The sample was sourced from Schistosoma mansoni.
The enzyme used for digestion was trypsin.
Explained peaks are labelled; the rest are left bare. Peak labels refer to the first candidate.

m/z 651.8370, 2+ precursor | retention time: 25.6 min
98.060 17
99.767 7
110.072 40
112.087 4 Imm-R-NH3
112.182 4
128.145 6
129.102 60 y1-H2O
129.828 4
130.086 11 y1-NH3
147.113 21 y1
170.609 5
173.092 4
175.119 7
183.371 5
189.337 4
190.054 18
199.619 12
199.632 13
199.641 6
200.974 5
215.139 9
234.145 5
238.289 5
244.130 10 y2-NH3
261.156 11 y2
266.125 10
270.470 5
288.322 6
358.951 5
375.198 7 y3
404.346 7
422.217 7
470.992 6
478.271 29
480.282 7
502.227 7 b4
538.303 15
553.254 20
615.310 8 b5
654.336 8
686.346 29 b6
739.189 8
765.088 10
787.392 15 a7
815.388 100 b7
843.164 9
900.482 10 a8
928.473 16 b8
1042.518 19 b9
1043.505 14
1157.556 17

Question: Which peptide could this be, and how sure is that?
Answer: RESEIAELNNK
Certainty: high
Also possible: nothing close

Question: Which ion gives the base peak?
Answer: The signal at m/z 815.388 corresponds to b7, namely the first 7 residues (RESEIAE), charge 1+.

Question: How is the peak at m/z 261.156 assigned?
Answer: The peak at m/z 261.156 comes from y2, that is, the last 2 residues (NK), charge 1+.

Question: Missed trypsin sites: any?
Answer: No cut occurred after R1, so the count is 1.